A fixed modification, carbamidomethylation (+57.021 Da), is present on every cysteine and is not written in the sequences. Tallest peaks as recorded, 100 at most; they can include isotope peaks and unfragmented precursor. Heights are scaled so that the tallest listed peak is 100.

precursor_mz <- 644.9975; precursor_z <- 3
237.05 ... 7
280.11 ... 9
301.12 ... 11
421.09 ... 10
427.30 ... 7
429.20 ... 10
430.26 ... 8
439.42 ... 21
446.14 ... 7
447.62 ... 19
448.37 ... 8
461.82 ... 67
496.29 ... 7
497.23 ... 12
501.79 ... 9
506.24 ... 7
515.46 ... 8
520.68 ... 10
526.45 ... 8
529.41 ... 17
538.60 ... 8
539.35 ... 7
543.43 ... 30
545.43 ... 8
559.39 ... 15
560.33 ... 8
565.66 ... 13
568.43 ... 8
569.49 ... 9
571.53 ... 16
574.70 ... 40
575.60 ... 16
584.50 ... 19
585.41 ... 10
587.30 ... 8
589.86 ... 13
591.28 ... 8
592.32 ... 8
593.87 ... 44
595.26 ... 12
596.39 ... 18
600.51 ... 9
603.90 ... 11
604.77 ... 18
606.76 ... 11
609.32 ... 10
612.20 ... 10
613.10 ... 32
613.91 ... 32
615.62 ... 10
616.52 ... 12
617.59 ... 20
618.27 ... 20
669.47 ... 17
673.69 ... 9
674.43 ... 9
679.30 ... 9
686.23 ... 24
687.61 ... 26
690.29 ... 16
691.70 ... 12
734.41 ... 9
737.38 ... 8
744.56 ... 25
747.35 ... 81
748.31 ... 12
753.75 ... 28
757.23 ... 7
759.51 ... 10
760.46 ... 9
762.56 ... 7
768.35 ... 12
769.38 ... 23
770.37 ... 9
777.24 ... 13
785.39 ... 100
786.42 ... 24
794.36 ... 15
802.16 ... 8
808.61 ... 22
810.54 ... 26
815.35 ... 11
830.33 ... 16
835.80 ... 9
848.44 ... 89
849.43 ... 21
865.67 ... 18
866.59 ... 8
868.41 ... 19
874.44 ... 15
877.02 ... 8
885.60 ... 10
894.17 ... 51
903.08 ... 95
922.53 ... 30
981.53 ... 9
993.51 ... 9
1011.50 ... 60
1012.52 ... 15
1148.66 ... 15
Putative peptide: KGQICVVHYTGMLQNGK
Certainty: 0.99
PTMs: only the fixed ones
Formula: C83H137N25O24S2
Matched intensity: 53%
Cleavages seen: 14 of 16
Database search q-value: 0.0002
Measured neutral mass: 1931.971 Da
Order taken from the database: N15-G16
Fragment matches:
y3-NH3: 301.12
b4: 427.30
y4-NH3: 429.20
y4: 446.14
b8++: 461.82
y9++: 506.24
b14+++: 539.35
b9++: 543.43
y5: 559.39
y5 M+1: 560.33
y10++: 574.70
b5: 587.30
b10++: 593.87
y6: 690.29
b13++: 744.56
y7: 747.35
y7 M+1: 748.31
b7-NH3: 768.35
b7: 785.39
b7 M+1: 786.42
b14++: 808.61
y14++: 810.54
y8: 848.44
y8 M+1: 849.43
b15++ or y15-H2O++: 865.67
y15++: 874.44
b16++: 894.17
y16++: 903.08
b8: 922.53
y9: 1011.50
y9 M+1: 1012.52

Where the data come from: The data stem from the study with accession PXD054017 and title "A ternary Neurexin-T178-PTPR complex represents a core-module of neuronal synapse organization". Species in the dataset: Mus musculus and Rattus norvegicus. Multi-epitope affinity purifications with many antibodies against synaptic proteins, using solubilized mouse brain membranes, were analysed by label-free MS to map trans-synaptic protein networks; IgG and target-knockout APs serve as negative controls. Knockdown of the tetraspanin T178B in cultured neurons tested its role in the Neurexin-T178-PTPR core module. The sample: material: brain membrane fraction; treatment: affinity purification with anti-GBRG2; method: Orbitrap Elite, CID top10. The protease used was trypsin. Low-resolution MS/MS; allow 0.5 m/z on fragment masses.